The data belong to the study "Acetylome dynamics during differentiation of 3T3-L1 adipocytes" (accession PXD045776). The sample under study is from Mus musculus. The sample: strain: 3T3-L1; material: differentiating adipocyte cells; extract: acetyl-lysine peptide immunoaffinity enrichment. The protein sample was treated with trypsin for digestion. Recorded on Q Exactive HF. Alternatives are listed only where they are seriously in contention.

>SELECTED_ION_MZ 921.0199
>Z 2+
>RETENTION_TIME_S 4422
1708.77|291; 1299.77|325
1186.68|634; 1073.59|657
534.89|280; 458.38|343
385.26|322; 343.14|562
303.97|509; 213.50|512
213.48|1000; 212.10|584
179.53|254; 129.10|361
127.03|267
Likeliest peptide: AKPNMIISVNGDLVTIR 60%
Precursor neutral mass: 1840.025 Da
Peak assignments: 343.14 [int(PNM)]; 1073.59 [y10]; 1186.68 [y11]; 1299.77 [y12]